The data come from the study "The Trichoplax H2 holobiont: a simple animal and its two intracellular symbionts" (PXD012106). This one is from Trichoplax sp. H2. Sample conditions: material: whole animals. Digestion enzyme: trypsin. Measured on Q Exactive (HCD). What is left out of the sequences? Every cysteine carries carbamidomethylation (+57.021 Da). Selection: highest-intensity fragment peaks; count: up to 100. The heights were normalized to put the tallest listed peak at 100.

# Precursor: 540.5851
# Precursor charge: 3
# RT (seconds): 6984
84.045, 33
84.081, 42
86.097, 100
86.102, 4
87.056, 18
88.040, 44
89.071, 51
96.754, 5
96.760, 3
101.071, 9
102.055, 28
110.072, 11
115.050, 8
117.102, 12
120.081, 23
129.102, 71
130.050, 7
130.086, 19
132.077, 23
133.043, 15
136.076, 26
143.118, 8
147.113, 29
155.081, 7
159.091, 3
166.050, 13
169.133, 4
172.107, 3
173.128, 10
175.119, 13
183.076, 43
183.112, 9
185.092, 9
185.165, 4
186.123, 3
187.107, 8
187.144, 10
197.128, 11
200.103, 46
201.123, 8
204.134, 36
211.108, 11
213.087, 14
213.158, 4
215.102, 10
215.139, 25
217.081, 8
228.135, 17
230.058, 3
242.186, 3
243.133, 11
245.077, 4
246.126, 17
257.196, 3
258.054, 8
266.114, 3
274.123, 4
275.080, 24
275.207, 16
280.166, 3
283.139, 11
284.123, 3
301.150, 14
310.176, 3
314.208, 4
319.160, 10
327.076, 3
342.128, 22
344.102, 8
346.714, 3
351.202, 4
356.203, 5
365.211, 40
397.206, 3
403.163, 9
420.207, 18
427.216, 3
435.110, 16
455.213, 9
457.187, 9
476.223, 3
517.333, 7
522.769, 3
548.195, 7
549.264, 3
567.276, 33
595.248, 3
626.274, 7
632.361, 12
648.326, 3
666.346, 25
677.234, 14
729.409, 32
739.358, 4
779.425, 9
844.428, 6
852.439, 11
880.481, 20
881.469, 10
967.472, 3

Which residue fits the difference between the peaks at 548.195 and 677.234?
Observed difference: 129.039. Matching residue: glutamate (E). Residue mass: 129.043.

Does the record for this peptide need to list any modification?
No, none.

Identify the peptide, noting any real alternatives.
#1 NCCLEVDPDEIKK - 99%

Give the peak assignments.
147.113 → y1 +K
275.207 → y2 +K
517.333 → y4 +EI
632.361 → y5 +D
729.409 → y6 +P
365.211 → y6²⁺
844.428 → y7 +D
275.080 → b2 +NC
435.110 → b3 +C
548.195 → b4 +L
677.234 → b5 +E
129.102 → y1-H2O
130.086 → y1-NH3
257.196 → y2-H2O
356.203 → y6-H2O²⁺
258.054 → b2-NH3
87.056 → a1
342.128 → int(PDE)
403.163 → int(CLE)
455.213 → int(PDEI)
84.045 → imm. E-H2O
84.081 → imm. K-NH3
86.097 → imm. L/I
88.040 → imm. D
102.055 → imm. E
133.043 → imm. C(cam)
Likely interfering peptide: AQTLVFTDGK (2+), giving b2 200.103, y2 204.134, b3 301.150, y3 319.160, y4 420.207, y5 567.276, y6 666.346, y7 779.425